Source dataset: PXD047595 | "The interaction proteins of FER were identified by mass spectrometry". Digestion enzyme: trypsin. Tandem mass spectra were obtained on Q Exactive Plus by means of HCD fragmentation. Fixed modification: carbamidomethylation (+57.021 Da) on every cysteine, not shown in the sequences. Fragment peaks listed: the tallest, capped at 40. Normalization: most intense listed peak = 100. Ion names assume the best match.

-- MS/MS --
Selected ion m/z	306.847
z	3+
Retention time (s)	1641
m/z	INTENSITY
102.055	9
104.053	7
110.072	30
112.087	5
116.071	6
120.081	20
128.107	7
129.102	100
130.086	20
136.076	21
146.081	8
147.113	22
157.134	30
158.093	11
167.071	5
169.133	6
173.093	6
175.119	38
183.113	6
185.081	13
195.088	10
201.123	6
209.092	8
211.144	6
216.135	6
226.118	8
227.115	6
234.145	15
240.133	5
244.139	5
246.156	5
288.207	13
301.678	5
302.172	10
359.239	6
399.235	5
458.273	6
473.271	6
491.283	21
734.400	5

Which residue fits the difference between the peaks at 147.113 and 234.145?
The gap is 87.032, which matches serine (S), residue mass 87.032.

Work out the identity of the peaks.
{"147.113": "y1 +K", "234.145": "y2 +S", "491.283": "y5 +GSL", "734.400": "y7 +DK", "129.102": "y1-H2O", "130.086": "y1-NH3", "216.135": "y2-H2O", "473.271": "y5-H2O", "301.678": "y6-NH3^2", "157.134": "a2"}

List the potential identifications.
AIDKGSLSK (99%)

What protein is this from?
Outer envelope pore protein 16-1, chloroplastic (OEP161, Q9ZV24), residues 52 to 60.

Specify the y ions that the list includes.
y1, y2, y5 and y7.

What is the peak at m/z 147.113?
The ion at m/z 147.113 is y1, corresponding to the last residue (K), charge 1+.

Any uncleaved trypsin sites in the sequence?
Yes, 1: after K4.